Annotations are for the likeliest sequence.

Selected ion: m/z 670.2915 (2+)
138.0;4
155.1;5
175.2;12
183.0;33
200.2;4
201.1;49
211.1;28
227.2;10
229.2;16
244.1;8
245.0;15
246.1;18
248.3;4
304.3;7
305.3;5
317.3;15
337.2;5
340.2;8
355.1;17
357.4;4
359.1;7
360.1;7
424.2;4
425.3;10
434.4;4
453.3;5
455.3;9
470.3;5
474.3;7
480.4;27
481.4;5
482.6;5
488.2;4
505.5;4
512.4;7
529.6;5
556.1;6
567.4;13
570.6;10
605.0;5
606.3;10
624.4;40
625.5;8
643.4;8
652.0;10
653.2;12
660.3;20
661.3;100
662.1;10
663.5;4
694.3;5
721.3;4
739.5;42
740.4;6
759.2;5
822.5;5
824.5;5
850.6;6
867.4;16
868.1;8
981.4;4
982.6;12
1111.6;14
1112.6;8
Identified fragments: p-H2O^2+ 661.3, a2 201.1, y7 739.5, y6 624.4, b2-H2O 211.1, y4 480.4, y2 246.1, y8 867.4, b2 229.2, y3 317.3, y10 1111.6, y5 567.4, y1 175.2, y9 982.6, y8-H2O^2+ 425.3, b4-H2O 455.3, y10 iso1 1112.6, b3-H2O 340.2, y6 iso1 625.5, y7 iso1 740.4, y4 iso1 481.4, y8^2+ 434.4
Assignment: EVEDQDGSYAAR, very strong, 99%
Modified residues: none; Chemical formula: C54H82N16O24; Calculated mass: 1338.5688 Da; Precursor error: -0.3 ppm; Explained intensity: 59%; Cleavages seen: 10 of 11; Protein match: RNA polymerase sigma factor (ecfG, A0A1S1P3C6)

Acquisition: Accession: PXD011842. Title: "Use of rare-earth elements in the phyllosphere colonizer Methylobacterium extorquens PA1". Source organism: Methylorubrum extorquens PA1. Sample conditions: strain: PA1; material: bacterial cells. Digestion of the proteins employed trypsin. Note that the data were acquired on Orbitrap Fusion with HCD fragmentation. Fragment masses are of low resolution, good to about 0.5 m/z.